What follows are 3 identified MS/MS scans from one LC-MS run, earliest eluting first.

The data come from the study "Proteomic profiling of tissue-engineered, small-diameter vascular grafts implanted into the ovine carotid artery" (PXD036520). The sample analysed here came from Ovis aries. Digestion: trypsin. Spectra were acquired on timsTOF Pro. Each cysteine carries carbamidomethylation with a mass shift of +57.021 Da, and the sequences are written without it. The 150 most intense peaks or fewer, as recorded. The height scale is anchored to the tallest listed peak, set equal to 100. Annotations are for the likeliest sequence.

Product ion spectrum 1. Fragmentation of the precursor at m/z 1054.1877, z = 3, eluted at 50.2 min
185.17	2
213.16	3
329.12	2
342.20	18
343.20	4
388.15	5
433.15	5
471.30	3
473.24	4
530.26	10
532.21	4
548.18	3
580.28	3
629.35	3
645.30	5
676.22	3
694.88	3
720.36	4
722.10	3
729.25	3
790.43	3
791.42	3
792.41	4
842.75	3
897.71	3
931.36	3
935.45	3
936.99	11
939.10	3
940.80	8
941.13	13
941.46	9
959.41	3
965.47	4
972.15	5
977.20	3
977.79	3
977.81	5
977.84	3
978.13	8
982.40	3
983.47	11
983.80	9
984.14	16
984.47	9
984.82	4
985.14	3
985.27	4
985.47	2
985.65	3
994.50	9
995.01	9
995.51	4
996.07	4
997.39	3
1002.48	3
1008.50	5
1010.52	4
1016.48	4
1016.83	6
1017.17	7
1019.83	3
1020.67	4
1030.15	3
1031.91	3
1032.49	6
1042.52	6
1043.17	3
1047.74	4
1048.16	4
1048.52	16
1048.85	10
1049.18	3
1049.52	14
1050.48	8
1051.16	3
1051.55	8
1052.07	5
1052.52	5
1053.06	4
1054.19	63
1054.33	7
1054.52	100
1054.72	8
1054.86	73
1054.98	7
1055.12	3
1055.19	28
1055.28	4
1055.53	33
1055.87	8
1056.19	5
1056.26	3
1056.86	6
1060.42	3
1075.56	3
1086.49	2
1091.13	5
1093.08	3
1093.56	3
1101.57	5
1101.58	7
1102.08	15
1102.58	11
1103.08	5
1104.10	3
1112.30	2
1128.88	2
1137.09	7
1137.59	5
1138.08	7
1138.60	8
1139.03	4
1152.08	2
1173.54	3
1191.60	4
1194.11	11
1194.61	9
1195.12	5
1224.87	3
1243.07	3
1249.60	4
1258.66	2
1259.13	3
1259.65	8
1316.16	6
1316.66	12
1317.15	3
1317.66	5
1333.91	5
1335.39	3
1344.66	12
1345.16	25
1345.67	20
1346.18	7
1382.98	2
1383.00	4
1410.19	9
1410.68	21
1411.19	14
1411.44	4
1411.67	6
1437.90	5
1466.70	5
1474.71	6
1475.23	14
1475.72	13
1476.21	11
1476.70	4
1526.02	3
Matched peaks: y17++ = 936.99 | y18++ +D = 994.50 | y20++ +TL = 1101.58 | y21++ +A = 1137.09 | y22++ +N = 1194.11 | y23++ +E = 1258.66 | y24++ +D = 1316.16 | y25++ +G = 1344.66 | y26++ +M = 1410.19 | y27++ +E = 1474.71 | y27+++ = 983.47 | b3 +IVE = 342.20 | b4 +M = 473.24 | b5 +G = 530.26 | b6 +D = 645.30 | b9 +ENA = 959.41 | b11 +TL = 1173.54 | y20-NH3++ = 1093.08 | a2 = 185.17 | precursor-H2O+++ = 1048.16 | precursor-NH3+++ = 1048.52 | precursor+++ = 1054.19 | y27+++ M+1 = 983.80 | y27+++ M+2 = 984.14 | y27+++ M+3 = 984.47 | precursor-NH3+++ M+1 = 1048.85 | precursor+++ M+1 = 1054.52 | precursor+++ M+2 = 1054.86 | precursor+++ M+3 = 1055.19 | y20++ M+1 = 1102.08 | y20++ M+2 = 1102.58 | y20++ M+3 = 1103.08 | y21++ M+1 = 1137.59 | y22++ M+1 = 1194.61 | y22++ M+2 = 1195.12 | y24++ M+1 = 1316.66 | y24++ M+2 = 1317.15 | y24++ M+3 = 1317.66 | y25++ M+1 = 1345.16 | y25++ M+2 = 1345.67 | y25++ M+3 = 1346.18 | y27++ M+1 = 1475.23 | y27++ M+2 = 1475.72 | y27++ M+3 = 1476.21
What it could be:
  IVEMGDENATLDGTDVLFTGREFFVGLSK 90%

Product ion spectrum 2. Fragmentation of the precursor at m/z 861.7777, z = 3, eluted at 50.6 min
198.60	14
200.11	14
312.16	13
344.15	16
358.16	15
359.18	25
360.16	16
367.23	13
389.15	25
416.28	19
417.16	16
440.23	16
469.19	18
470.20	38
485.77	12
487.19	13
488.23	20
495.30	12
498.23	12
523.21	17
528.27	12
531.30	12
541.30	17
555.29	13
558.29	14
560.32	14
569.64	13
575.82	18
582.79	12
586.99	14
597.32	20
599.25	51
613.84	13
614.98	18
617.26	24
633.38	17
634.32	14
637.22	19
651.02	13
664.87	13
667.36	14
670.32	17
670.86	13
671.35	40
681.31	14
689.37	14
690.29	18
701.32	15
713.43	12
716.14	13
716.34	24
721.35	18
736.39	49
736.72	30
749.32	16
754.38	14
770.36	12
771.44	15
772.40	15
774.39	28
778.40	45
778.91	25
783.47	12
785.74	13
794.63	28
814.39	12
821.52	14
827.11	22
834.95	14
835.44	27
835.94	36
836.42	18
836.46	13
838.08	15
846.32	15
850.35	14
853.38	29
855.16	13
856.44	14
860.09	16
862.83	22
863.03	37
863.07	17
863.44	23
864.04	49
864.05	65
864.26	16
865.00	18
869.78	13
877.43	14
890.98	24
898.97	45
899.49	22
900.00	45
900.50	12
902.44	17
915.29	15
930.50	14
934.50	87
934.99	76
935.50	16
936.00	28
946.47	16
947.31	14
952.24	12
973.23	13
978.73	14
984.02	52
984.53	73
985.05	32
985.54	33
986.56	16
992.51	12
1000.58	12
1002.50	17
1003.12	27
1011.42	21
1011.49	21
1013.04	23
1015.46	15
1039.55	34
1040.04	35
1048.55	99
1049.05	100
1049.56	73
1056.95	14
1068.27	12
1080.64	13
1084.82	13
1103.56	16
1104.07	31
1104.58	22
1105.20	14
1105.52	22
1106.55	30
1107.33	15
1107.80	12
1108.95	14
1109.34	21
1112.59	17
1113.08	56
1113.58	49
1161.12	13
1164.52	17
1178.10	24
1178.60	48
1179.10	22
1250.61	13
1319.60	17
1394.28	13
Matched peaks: y4 = 416.28 | y10++ = 597.32 | y11++ +F = 670.86 | y13++ +SQ = 778.40 | y14++ +L = 834.95 | y15++ +Q = 898.97 | y16++ +A = 934.50 | y17++ +V = 984.02 | y18++ +E = 1048.55 | y19++ +Q = 1112.59 | y20++ +M = 1178.10 | y20+++ = 785.74 | b3 +EVM = 360.16 | b4 +Q = 488.23 | b5 +E = 617.26 | b6 +V = 716.34 | y9-NH3++ = 531.30 | y18-H2O++ = 1039.55 | y18-NH3++ = 1040.04 | y19-H2O++ = 1103.56 | y19-NH3++ = 1104.07 | b4-H2O = 470.20 | b5-H2O = 599.25 | b9-NH3 = 1011.49 | y14++ M+1 = 835.44 | y14++ M+2 = 835.94 | y18++ M+1 = 1049.05 | y20++ M+1 = 1178.60 | y20++ M+2 = 1179.10
What it could be:
  EVMQEVAQLSQFDEELYKVIGK 90%

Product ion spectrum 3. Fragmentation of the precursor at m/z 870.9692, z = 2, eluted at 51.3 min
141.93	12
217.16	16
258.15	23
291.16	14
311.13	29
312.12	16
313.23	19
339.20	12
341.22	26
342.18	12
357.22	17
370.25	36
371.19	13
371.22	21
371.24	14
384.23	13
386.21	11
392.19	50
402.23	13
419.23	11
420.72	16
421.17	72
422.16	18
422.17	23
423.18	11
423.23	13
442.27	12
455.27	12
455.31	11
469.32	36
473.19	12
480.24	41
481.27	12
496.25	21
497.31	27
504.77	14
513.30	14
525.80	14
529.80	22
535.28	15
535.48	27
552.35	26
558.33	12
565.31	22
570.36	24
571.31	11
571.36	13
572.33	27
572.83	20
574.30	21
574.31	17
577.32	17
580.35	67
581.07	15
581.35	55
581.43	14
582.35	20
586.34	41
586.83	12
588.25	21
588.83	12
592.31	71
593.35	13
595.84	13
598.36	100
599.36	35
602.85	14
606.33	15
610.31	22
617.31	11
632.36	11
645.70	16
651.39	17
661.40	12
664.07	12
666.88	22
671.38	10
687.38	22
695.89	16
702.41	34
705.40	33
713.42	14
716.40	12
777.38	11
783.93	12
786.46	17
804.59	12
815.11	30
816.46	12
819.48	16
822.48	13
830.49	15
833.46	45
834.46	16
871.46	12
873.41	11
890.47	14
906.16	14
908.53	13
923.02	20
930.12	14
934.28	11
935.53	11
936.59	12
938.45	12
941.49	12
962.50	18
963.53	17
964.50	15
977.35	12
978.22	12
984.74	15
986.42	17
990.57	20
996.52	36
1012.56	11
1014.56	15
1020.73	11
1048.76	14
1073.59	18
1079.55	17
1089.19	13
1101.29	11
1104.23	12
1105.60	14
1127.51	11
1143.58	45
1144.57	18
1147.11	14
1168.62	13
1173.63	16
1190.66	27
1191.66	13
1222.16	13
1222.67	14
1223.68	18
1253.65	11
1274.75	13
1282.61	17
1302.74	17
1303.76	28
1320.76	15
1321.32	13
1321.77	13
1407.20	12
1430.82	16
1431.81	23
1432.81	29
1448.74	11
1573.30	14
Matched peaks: y2 +YE = 311.13 | y9 = 1143.58 | b2 +EK = 258.15 | b3 +L = 371.22 | b6 +GAV = 598.36 | b12 = 1302.74 | b13 +Q = 1430.82 | y3-H2O = 421.17 | y3-NH3 = 422.16 | b5-H2O = 481.27 | b6-H2O = 580.35 | b7-H2O++ = 339.20 | b10-H2O++ = 529.80 | b11-H2O++ = 586.34 | KLGA internal = 370.25 | SLLQ internal = 442.27 | PFFSL internal = 592.31 | PFFSLL internal = 705.40 | y3-H2O M+1 = 422.17 | y3-H2O M+2 = 423.18 | b6 M+1 = 599.36 | y9 M+1 = 1144.57
What it could be:
  EKLGAVPFFSLLQYE 90%